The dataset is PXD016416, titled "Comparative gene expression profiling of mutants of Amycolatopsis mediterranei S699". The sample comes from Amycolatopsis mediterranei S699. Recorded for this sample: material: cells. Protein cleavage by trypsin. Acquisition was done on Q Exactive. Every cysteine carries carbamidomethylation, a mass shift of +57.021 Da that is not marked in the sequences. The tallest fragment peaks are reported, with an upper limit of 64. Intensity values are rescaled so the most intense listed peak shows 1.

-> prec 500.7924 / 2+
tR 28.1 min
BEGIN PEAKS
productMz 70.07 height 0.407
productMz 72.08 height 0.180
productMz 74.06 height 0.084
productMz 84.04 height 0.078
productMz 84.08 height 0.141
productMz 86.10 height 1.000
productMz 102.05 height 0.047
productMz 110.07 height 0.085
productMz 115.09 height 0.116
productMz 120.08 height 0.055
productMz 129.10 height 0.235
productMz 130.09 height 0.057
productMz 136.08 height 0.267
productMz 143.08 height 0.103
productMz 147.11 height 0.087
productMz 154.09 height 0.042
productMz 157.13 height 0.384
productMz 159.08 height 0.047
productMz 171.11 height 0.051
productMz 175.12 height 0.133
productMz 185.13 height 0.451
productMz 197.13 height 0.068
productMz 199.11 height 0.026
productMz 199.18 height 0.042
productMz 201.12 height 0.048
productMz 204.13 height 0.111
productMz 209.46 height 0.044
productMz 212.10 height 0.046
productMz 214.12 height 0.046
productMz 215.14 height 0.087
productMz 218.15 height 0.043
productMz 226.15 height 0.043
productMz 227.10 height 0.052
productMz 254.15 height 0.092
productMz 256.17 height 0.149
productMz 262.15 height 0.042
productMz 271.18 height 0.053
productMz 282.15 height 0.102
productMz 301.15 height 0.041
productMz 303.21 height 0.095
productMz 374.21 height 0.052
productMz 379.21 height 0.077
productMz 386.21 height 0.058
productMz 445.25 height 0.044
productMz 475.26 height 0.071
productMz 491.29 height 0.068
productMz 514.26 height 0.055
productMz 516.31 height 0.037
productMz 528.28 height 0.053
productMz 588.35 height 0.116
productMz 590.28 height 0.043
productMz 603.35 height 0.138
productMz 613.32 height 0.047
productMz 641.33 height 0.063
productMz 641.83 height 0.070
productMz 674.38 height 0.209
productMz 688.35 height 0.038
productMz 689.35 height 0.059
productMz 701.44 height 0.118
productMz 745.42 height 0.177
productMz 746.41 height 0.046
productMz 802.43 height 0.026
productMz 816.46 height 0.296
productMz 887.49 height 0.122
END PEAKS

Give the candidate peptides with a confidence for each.
LAAAASNVVGK [confident]

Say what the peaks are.
147.11 is y1; 204.13 is y2; 516.31 is y5; 603.35 is y6; 674.38 is y7; 745.42 is y8; 816.46 is y9; 887.49 is y10; 185.13 is b2; 256.17 is b3; 129.10 is y1-H2O; 130.09 is y1-NH3; 157.13 is a2; 115.09 is internal AA-CO; 143.08 is internal AA; 159.08 is internal AS; 214.12 is internal NV; 301.15 is internal SNV; 72.08 is V immonium; 84.08 is K-NH3 immonium; 86.10 is L/I immonium

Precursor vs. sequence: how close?
Referenced to the computed m/z of 500.7929, the error is -1.0 ppm.

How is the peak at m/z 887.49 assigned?
m/z 887.49 is due to y10, that is, the last 10 residues (AAAASNVVGK), charge 1+.